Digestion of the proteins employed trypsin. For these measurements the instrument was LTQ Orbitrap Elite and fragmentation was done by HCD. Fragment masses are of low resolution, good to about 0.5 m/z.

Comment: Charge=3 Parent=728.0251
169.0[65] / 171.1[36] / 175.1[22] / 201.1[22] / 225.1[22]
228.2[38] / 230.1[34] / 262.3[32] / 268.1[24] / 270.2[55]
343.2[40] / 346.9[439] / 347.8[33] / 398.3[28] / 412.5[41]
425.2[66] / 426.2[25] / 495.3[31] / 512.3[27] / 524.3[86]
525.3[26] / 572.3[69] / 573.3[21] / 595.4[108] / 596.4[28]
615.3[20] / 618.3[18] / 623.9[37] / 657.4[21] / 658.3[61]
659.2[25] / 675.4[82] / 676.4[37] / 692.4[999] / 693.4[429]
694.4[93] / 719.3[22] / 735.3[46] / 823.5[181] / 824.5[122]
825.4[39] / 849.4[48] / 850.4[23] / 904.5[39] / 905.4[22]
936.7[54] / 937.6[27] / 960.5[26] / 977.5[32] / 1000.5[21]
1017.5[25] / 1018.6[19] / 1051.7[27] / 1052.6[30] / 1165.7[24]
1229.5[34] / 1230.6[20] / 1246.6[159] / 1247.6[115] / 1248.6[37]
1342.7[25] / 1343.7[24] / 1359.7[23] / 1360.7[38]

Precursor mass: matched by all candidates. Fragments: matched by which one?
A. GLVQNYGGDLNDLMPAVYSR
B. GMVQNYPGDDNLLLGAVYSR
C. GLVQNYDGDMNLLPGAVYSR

The answer is A. Count the b and y ions that match: 21 for A, 6 for B and 10 for C.

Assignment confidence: 99%
Identified fragments: [(171.1, "b2"), (175.1, "y1"), (262.3, "y2"), (270.2, "b3"), (346.9, "y6++"), (398.3, "b4"), (425.2, "y3"), (426.2, "y3 isotope"), (495.3, "b5-NH3"), (512.3, "b5"), (524.3, "y4"), (525.3, "y4 isotope"), (595.4, "y5"), (596.4, "y5 isotope"), (623.9, "b12++"), (657.4, "b6-H2O"), (675.4, "b6"), (676.4, "b6 isotope"), (692.4, "y6"), (693.4, "y6 isotope"), (823.5, "y7"), (824.5, "y7 isotope"), (904.5, "b9"), (905.4, "b9 isotope"), (936.7, "y8"), (937.6, "y8 isotope"), (1017.5, "b10"), (1018.6, "b10 isotope"), (1051.7, "y9"), (1165.7, "y10"), (1246.6, "b12"), (1247.6, "b12 isotope"), (1342.7, "b13-NH3"), (1343.7, "b13-NH3 isotope"), (1359.7, "b13")]